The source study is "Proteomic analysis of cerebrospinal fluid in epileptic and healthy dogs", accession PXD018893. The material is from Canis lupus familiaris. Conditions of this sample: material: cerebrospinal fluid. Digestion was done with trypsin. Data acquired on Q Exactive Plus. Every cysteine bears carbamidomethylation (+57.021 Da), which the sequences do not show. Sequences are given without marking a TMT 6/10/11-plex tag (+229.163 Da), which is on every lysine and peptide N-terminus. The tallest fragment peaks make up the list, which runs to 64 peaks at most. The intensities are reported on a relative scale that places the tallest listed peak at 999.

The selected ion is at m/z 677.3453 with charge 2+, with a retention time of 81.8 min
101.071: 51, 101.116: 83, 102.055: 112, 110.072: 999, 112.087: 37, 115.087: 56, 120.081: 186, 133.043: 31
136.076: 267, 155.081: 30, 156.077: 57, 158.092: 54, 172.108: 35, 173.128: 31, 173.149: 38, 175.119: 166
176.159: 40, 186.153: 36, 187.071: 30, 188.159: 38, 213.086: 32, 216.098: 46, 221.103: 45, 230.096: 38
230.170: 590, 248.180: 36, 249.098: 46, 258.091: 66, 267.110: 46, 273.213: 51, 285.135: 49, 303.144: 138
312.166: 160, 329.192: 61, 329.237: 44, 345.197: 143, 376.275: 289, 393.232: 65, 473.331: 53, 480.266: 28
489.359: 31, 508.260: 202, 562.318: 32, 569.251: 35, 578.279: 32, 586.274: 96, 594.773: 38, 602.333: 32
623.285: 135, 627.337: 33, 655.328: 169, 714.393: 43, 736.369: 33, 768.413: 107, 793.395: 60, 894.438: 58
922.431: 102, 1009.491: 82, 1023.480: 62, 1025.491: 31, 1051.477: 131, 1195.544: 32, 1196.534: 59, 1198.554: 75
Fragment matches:
230.170,tag ion
136.076,immonium Y
508.260,b2
120.081,immonium F
655.328,b3
175.119,y1
312.166,y3-NH3
345.197,b1
768.413,b4
586.274,y5
1009.491,y8
329.192,y3
158.092,y1-NH3
112.087,immonium R-NH3
569.251,y5-NH3
627.337,a3
133.043,immonium C(cam)
1025.491,b6
480.266,a2
What it could be: {"DYFIPCPGR": "firm"}
Modified residues: only the fixed ones; Molecular formula: C59[13C]4H93N14[15N]O16S; Monoisotopic mass: 1352.6750 Da; Matched intensity: 41%; Bonds covered: 6 of 8; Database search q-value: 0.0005; Precursor neutral mass: 1352.676 Da; Residues the ladder does not order: P5-C6, P7-G8